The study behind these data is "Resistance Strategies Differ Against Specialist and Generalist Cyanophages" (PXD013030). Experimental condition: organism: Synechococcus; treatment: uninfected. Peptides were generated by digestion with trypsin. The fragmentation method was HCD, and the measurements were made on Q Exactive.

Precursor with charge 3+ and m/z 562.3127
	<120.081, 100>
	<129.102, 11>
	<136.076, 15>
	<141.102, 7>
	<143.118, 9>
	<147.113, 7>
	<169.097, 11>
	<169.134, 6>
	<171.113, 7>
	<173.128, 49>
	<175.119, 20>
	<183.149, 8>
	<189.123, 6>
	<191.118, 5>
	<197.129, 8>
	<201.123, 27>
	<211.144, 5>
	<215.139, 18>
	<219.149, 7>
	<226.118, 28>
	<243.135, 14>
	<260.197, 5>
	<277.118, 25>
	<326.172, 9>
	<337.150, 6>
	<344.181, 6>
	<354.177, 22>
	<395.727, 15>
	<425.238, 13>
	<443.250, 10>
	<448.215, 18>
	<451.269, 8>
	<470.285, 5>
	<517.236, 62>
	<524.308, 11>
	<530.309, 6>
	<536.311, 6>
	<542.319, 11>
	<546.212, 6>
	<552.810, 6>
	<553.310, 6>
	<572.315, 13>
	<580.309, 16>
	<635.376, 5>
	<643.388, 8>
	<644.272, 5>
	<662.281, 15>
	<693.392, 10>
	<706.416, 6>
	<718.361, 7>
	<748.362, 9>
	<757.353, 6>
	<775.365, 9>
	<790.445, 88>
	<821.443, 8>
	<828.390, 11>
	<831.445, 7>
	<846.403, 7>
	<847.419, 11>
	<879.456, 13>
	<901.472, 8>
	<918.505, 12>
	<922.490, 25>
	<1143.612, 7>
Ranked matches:
- LETVVPQQPLELYR (99%)
Mods: none; Chemical formula: C77H125N19O23; Calculated mass: 1683.9196 Da; Precursor mass error: -2.0 ppm; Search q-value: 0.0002; Residues whose order the peaks leave open: L1-E2, P6-Q7, L12-Y13
Assigned peaks:
imm(Y)	136.076
y(1)	175.119
a(2)	215.139
b(2)	243.135
b(3)-H2O	326.172
b(3)	344.181
int(PQQ)	354.177
y(6)^2+	395.727
b(4)-H2O	425.238
b(4)	443.250
y(3)	451.269
b(5)-H2O	524.308
b(5)	542.319
y(9)^2+	572.315
y(4)	580.309
y(5)	693.392
y(6)	790.445
y(7)-NH3	901.472
y(7)	918.505
y(9)	1143.612